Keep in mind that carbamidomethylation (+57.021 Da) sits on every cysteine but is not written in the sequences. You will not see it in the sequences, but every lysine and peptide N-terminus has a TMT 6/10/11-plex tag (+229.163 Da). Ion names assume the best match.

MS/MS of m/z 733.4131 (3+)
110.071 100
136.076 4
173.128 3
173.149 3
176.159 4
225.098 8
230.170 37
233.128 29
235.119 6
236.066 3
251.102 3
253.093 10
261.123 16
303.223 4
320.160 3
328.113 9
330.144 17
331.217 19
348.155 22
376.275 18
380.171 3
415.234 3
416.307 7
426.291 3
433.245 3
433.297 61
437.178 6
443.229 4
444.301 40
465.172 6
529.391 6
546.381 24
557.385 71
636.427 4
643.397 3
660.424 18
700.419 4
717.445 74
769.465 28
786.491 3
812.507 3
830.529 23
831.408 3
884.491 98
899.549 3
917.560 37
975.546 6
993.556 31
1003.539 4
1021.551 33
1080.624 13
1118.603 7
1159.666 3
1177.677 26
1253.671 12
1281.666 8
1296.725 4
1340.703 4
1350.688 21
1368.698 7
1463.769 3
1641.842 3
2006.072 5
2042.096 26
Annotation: y1 +K 376.275 | y2 +G 433.297 | y3 +L 546.381 | y4 +N 660.424 | y5 +G 717.445 | y6 +I 830.529 | y7 +S 917.560 | y8 +Y 1080.624 | y9 +P 1177.677 | y13 1641.842 | b1 +T 331.217 | b2 +I 444.301 | b3 +L 557.385 | b5 +PD 769.465 | b6 +D 884.491 | b7 +H 1021.551 | b8 +P 1118.603 | b9 +Y 1281.666 | b10 +S 1368.698 | y4-NH3 643.397 | y5-NH3 700.419 | y7-H2O 899.549 | y9-H2O 1159.666 | y10-H2O 1296.725 | b2-H2O 426.291 | b4-H2O 636.427 | b7-H2O 1003.539 | b10-H2O 1350.688 | b11-H2O 1463.769 | a1 303.223 | a2 416.307 | a3 529.391 | a7 993.556 | a9 1253.671 | a10 1340.703 | internal DH-CO 225.098 | internal PY-CO 233.128 | internal HP 235.119 | internal YS 251.102 | internal DH 253.093 | internal PY 261.123 | internal PDD 328.113 | internal PYS-H2O 330.144 | internal PYS 348.155 | internal PDDH 465.172 | H immonium 110.071 | Y immonium 136.076 | intact tag 230.170
Rank 1: TILPDDHPYSIGNLGK 99%
Theoretical neutral mass: 2197.2149 Da
Share of listed intensity explained: 92%
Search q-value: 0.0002
Order not shown by the fragments: P4-D5

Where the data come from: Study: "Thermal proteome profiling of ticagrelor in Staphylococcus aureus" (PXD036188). Sample origin: Staphylococcus aureus. Digest: trypsin. Mass spectrometer used: Q Exactive.